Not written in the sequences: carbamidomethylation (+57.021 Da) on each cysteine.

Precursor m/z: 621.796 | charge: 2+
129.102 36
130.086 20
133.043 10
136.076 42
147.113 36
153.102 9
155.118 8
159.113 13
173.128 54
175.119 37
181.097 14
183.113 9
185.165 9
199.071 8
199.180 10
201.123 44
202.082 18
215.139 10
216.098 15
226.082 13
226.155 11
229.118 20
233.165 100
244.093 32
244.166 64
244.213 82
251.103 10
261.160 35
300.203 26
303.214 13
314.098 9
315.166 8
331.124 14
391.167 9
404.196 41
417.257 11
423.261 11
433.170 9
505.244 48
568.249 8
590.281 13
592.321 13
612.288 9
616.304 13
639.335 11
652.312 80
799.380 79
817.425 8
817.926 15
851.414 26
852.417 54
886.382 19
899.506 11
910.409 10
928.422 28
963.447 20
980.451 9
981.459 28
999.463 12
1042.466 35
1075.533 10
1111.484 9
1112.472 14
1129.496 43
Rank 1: LSNEFFTCPK - 99%
Chemical formula: C56H83N13O17S
Monoisotopic mass: 1241.5751 Da
Matched intensity: 50%
Bonds covered: 9 of 9
From protein: Protein SCAI (EHI_186790, C4LVP6)
Organism: Entamoeba histolytica
Measured neutral mass: 1241.577 Da
Fragment matches: y1+ at 147.113, y2+ at 244.166, y3+ at 404.196, y4+ at 505.244, y5+ at 652.312, y6+ at 799.380, y7+ at 928.422, y8+ at 1042.466, y9+ at 1129.496, b2+ at 201.123, b3+ at 315.166, y1-H2O+ at 129.102, y1-NH3+ at 130.086, y2-H2O+ at 226.155, y7-H2O+ at 910.409, y9-H2O+ at 1111.484, y9-NH3+ at 1112.472, b2-H2O+ at 183.113, a2+ at 173.128, SN internal at 202.082, NE-CO internal at 216.098, NE-H2O internal at 226.082, NE internal at 244.093, SNE internal at 331.124, C(cam) immonium at 133.043

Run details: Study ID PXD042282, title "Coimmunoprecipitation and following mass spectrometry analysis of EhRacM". Sampled organism(s): Entamoeba histolytica HM-1:IMSS. Sample details: strain: HM-1:IMSS; material: trophozoites; genotype: empty vector (pEhEx-HA mock); treatment: DSP crosslinking; medium: BIS medium; extract: anti-HA co-immunoprecipitation eluate. Protease for the digest: trypsin. The instrument used was Orbitrap Fusion Lumos.